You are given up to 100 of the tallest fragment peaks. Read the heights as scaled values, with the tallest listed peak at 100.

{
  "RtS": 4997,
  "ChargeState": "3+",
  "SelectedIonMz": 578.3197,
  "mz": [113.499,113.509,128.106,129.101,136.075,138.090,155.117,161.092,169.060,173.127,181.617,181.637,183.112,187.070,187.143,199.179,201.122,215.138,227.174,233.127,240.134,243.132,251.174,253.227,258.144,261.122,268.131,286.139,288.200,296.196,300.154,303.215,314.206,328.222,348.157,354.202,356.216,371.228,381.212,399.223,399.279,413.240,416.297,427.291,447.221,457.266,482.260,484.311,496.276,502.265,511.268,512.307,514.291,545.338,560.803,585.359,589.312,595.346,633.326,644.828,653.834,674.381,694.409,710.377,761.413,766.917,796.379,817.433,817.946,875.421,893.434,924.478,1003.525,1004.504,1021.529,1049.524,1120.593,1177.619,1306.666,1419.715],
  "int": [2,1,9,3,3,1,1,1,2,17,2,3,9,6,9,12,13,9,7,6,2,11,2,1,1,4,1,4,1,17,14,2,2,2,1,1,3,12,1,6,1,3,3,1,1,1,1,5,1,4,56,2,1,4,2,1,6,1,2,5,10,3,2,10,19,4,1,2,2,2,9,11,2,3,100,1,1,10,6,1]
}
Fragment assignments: y2 (303.215), y3 (416.297), y4 (545.338), y5 (674.381), y6 (761.413), y6++ (381.212), y7 (924.478), y8 (1021.529), y8++ (511.268), y9 (1120.593), y9++ (560.803), y10 (1177.619), y10++ (589.312), y11 (1306.666), y11++ (653.834), y12++ (710.377), y13++ (766.917), b2 (201.122), b3 (314.206), b4 (427.291), y1-H2O (129.101), y8-H2O (1003.525), y8-NH3 (1004.504), y8-H2O++ (502.265), y11-H2O++ (644.828), b2-H2O (183.112), b3-H2O (296.196), b6-H2O (595.346), b7-H2O (694.409), a2 (173.127), int EG-H2O (169.060), int EG (187.070), int TL-CO (187.143), int LL-CO (199.179), int TL (215.138), int LL (227.174), int PY-CO (233.127), int LE (243.132), int PY (261.122), int EGV-H2O (268.131), int EGV (286.139), int LEG (300.154), int TLL (328.222), int PYS (348.157), int LLE (356.216), int LEGV (399.223), int LLEG (413.240), int VPYS (447.221), int TLLE (457.266), Imm-Y (136.075)
Putative IDs:
#1 VTLLEGVPYSEELRK [firm, 99%]
Chemical formula: C78H129N19O25; Theoretical neutral mass: 1731.9407 Da; Mass error: -2.0 ppm; Share of listed intensity explained: 85%; Cleavages seen: 12 of 14; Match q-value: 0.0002; Residues the ladder does not order: V1-T2, R14-K15

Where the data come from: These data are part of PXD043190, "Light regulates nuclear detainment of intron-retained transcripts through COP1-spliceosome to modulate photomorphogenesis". Taxon: Arabidopsis thaliana. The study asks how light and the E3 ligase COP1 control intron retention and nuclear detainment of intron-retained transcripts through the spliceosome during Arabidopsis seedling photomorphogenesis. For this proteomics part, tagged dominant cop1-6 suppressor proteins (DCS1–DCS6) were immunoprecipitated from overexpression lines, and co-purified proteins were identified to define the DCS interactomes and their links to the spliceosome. The proteins were cleaved with trypsin. MS/MS on Orbitrap Fusion, fragmentation by HCD.